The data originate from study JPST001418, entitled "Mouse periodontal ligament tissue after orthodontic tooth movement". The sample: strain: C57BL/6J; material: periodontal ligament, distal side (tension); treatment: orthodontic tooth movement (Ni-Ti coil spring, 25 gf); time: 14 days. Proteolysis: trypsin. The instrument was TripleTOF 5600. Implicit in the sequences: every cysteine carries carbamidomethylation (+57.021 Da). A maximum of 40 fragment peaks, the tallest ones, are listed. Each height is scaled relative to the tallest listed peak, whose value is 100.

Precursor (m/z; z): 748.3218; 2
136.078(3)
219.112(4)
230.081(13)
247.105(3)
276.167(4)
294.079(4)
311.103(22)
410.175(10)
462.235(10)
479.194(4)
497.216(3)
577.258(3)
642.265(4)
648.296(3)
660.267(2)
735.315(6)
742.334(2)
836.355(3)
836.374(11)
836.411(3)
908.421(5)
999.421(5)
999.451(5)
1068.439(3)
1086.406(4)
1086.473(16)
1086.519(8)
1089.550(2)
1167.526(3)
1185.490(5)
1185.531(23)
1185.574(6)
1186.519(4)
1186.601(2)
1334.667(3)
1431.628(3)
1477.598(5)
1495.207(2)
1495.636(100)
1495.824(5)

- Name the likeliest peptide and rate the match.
  YM(ox)VSYTSADGETR (99%)

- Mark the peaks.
  y2+ (276.167), y4+ (462.235), y5+ (577.258), y6+ (648.296), y7+ (735.315), y8+ (836.374), y9+ (999.451), y10+ (1086.473), y11+ (1185.531), b2+ (311.103), b3+ (410.175), b5+ (660.267), y10-H2O+ (1068.439), y11-H2O+ (1167.526), b4-H2O+ (479.194), b5-H2O+ (642.265), precursor+ (1495.636), imm(Y) (136.078)

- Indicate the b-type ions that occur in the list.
  b2, b3 and b5.

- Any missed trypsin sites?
  No.

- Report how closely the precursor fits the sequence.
  theoretical_mz=748.3221; error=-0.4 ppm.